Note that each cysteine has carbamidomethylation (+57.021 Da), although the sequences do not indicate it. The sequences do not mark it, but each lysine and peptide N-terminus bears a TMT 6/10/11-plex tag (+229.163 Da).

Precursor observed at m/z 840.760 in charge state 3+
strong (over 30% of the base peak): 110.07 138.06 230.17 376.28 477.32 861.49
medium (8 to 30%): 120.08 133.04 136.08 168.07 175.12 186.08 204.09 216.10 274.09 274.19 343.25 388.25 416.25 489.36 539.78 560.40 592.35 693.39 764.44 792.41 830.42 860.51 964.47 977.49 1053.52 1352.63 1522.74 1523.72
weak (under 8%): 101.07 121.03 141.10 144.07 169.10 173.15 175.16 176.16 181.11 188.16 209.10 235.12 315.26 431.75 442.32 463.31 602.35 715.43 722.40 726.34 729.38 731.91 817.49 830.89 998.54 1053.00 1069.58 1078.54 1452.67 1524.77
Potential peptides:
- WPSETFTCNVAHPATN[Deamidated]TK	99%
Formula: C106[13C]8H172N26[15N]2O34S; Bonds covered: 14 of 17; Order not shown by the fragments: P2-E4, C8-N9
Peak annotations:
110.07 Imm-H
230.17 whole tag
477.32 y2
861.49 y6
376.28 y1
416.25 b1
120.08 Imm-F
1522.74 b11
830.42 b5
977.49 b6
592.35 y3
133.04 Imm-C(cam)
388.25 a1
693.39 y4
1352.63 b9
764.44 y5
169.10 int(PA)
141.10 int(PA-CO)
1078.54 b7
209.10 int(AH)
235.12 int(HP)
181.11 int(AH-CO)
998.54 y7
729.38 b4
1053.00 y17^2+
1069.58 y8

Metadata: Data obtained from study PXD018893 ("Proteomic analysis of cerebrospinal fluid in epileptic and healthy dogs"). Biological source: Canis lupus familiaris. Experimental condition: material: cerebrospinal fluid. The enzyme used for digestion was trypsin. MS/MS acquired on Q Exactive Plus.